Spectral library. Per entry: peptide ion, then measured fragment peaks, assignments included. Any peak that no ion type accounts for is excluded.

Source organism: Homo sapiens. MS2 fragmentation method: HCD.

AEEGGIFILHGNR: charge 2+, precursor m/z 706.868
110.071	26	Imm-H
120.081	12	Imm-F
173.092	12	a2
175.119	11	y1
183.076	4	b2-H2O
201.087	31	b2
261.160	5	int IF
346.183	27	y3
428.745	8	y7^2
483.241	47	y4
529.263	10	a6
542.308	6	y10^2
557.248	7	b6
596.328	64	y5
606.826	21	y11^2
709.413	31	y6
856.475	100	y7
969.565	20	y8
1083.602	27	y10
1212.643	20	y11
Posterior probability: 99%

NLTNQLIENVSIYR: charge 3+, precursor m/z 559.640
136.076	3	Imm-Y
175.119	17	y1
200.139	32	a2
211.108	2	b2-NH3
215.139	3	int LT
226.082	14	int EN-H2O
228.134	12	b2
243.109	6	int NQ
243.133	3	int IE
244.093	3	int EN
311.172	5	b3-H2O
321.156	13	y2-NH3
329.182	2	b3
338.181	17	y2
344.156	9	int TNQ
356.192	3	int NQL
357.176	2	int IEN
443.227	3	b4
451.268	17	y3
457.239	3	int LTNQ
521.273	5	y4-NH3
538.298	100	y4
553.278	3	b5-H2O
554.259	10	b5-NH3
571.281	22	b5
637.364	16	y5
666.360	3	b6-H2O
667.342	17	b6-NH3
684.366	13	b6
734.384	6	y6-NH3
751.409	28	y6
862.443	2	y7-H2O
863.432	12	y7-NH3
880.449	32	y7
976.516	2	y8-NH3
993.531	7	y8
Posterior probability: 99%

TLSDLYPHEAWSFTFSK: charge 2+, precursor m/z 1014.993
110.072	18	Imm-H
120.082	17	Imm-F
129.103	16	y1-H2O
130.087	8	y1-NH3
136.076	14	Imm-Y
147.113	12	y1
187.145	73	a2
197.129	8	b2-H2O
201.125	9	int LS
215.140	42	b2
216.137	9	y2-H2O
234.146	28	y2
235.120	58	int PH
298.141	12	int LSD-H2O
316.152	32	int LSD
364.164	13	int PHE
381.219	21	y3
399.189	48	b4-H2O
417.200	38	b4
435.199	10	int PHEA
482.263	23	y4
502.291	20	a5
512.275	26	b5-H2O
530.285	17	b5
620.292	16	y10^2
621.285	11	int PHEAW
629.336	12	y5
668.821	22	y11^2
675.344	17	b6-H2O
716.363	30	y6
902.447	20	y7
973.478	28	y8
1085.489	13	y9-NH3
1102.520	31	y9
1239.583	17	y10
1318.627	15	y11-H2O
1336.640	100	y11
1499.702	8	y12
1500.714	9	y12 isotope
Posterior probability: 99%

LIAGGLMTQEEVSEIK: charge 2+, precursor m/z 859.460
101.071	8	Imm-Q
129.066	8	int AG
129.103	20	y1-H2O
130.087	18	y1-NH3
147.113	29	y1
186.088	24	int AGG
199.181	100	a2
227.176	48	b2
228.135	12	int GGL
242.150	7	int IAG
260.198	17	y2
298.213	10	b3
299.172	30	int IAGG
384.262	13	a5
412.257	27	b5
476.272	25	y4
497.343	8	a6
525.339	7	b6
575.340	11	y5
704.386	13	y6
737.362	8	y14-H2O^2
746.375	4	y14^2
833.430	18	y7
961.484	16	y8
1062.534	53	y9
1193.567	35	y10
1306.647	3	y11
1312.651	13	b13-NH3
1363.663	11	y12
1420.690	16	y13
1491.745	27	y14
Posterior probability: 99%